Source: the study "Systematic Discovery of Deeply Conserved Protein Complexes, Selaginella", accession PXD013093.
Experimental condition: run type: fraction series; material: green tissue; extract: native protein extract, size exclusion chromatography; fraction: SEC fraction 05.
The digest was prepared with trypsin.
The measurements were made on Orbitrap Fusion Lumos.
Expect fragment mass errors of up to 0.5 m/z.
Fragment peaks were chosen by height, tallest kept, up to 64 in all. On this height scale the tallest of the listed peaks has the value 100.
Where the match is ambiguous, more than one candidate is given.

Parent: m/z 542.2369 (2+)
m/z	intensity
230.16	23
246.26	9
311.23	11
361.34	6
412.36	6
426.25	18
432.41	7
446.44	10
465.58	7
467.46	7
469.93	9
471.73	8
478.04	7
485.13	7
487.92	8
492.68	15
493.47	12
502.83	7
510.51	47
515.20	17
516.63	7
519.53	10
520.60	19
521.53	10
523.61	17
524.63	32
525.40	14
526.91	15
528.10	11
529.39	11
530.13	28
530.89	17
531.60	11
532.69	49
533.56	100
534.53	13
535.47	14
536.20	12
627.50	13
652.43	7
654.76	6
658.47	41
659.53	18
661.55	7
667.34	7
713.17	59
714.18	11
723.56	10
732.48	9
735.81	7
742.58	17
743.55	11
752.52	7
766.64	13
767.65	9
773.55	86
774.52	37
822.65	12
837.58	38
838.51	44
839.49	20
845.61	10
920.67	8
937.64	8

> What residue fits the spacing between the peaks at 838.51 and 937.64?
The difference is 99.13, which corresponds to valine (V), residue mass 99.07.

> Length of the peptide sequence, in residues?
Number of residues: 9.

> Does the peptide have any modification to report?
Yes. To report: oxidation on M2.

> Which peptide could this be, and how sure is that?
#1 YM(ox)DPEADVK: confident

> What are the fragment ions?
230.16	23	?
246.26	9	y2
311.23	11	b2
361.34	6	y3
412.36	6	?
426.25	18	b3
432.41	7	y4
446.44	10	?
465.58	7	?
467.46	7	?
469.93	9	?
471.73	8	?
478.04	7	?
485.13	7	?
487.92	8	?
492.68	15	?
493.47	12	?
502.83	7	?
510.51	47	?
515.20	17	?
516.63	7	?
519.53	10	?
520.60	19	?
521.53	10	?
523.61	17	?
524.63	32	?
525.40	14	?
526.91	15	?
528.10	11	?
529.39	11	?
530.13	28	?
530.89	17	?
531.60	11	?
532.69	49	?
533.56	100	precursor-H2O++
534.53	13	?
535.47	14	?
536.20	12	?
627.50	13	?
652.43	7	b5
654.76	6	?
658.47	41	y6
659.53	18	y6 isotope
661.55	7	?
667.34	7	?
713.17	59	?
714.18	11	?
723.56	10	b6
732.48	9	?
735.81	7	?
742.58	17	?
743.55	11	?
752.52	7	?
766.64	13	?
767.65	9	?
773.55	86	y7
774.52	37	y7 isotope
822.65	12	?
837.58	38	?
838.51	44	b7
839.49	20	b7 isotope
845.61	10	?
920.67	8	y8
937.64	8	b8

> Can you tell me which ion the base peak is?
The peak at m/z 533.56 is assigned to precursor-H2O++, which represents the whole peptide after loss of water.

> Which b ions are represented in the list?
b2, b3, b5, b6, b7 and b8.

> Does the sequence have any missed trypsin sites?
Missed sites: 0.